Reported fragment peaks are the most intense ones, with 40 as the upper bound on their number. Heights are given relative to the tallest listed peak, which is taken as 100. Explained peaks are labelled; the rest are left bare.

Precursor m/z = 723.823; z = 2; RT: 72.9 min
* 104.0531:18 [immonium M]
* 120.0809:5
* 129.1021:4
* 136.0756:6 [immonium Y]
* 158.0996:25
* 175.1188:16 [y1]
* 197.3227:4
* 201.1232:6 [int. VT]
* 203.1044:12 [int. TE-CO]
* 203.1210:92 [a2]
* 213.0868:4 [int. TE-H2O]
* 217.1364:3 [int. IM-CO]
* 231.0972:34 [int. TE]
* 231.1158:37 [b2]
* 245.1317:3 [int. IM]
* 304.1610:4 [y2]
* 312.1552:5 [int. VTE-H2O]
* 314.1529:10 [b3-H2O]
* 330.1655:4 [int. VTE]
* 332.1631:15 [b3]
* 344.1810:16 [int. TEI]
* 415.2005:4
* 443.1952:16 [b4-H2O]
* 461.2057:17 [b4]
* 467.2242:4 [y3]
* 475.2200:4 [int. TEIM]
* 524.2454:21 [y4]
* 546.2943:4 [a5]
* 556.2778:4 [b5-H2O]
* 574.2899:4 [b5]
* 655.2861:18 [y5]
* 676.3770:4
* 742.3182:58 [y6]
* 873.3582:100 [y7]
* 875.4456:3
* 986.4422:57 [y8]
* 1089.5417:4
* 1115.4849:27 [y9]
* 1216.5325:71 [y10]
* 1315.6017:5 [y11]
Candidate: MVTEIMSMGYER (near certain)
Chemical formula: C60H99N15O20S3 | Calculated mass: 1445.6353 Da | Bonds covered: 11 of 11 | Protein match: UV excision repair protein RAD23 homolog B (RAD23B, P54727) | Precursor neutral mass: 1445.631 Da

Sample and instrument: Organism(s): Homo sapiens. Conditions of this sample: material: saliva; clinical group: healthy; fraction: 8. Precursors were fragmented using HCD.